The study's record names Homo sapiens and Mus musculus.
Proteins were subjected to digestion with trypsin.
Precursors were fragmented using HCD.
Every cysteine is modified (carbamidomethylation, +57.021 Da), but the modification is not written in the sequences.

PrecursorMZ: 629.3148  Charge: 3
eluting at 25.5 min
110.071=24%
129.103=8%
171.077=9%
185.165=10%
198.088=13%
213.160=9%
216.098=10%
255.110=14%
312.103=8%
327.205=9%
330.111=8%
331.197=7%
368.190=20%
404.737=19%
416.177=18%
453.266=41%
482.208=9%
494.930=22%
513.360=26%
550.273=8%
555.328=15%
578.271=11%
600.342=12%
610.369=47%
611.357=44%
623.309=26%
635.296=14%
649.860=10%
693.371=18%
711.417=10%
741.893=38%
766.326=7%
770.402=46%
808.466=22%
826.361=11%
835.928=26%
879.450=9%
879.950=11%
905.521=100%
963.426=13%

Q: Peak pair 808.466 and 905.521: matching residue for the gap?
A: The gap comes to 97.055. The residue that fits is proline (P), residue mass 97.053.

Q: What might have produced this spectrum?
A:
1) QSMGPSGQAHPPPQTLPR, probability 99%

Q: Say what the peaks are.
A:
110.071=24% [immonium H]
129.103=8% [none]
171.077=9% [none]
185.165=10% [none]
198.088=13% [b2-H2O+]
213.160=9% [none]
216.098=10% [b2+]
255.110=14% [none]
312.103=8% [none]
327.205=9% [none]
330.111=8% [b3-NH3+]
331.197=7% [none]
368.190=20% [none]
404.737=19% [y7++]
416.177=18% [none]
453.266=41% [y8++]
482.208=9% [b10-H2O++]
494.930=22% [none]
513.360=26% [none]
550.273=8% [none]
555.328=15% [none]
578.271=11% [int(PSGQAH)]
600.342=12% [none]
610.369=47% [none]
611.357=44% [none]
623.309=26% [precursor-H2O+++]
635.296=14% [none]
649.860=10% [y12++]
693.371=18% [y13++]
711.417=10% [y6+]
741.893=38% [y14++]
766.326=7% [none]
770.402=46% [y15++]
808.466=22% [y7+]
826.361=11% [b9-H2O+]
835.928=26% [y16++]
879.450=9% [y17++]
879.950=11% [y17++ isotope]
905.521=100% [y8+]
963.426=13% [b10-H2O+]

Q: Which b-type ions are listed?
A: b2.

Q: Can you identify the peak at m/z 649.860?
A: The ion observed at m/z 649.860 is y12++. It represents the last 12 residues (GQAHPPPQTLPR), charge 2+.

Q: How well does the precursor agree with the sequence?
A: Taking 629.3161 as the calculated m/z, the error equals -2.1 ppm.

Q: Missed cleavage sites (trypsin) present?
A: No site was missed.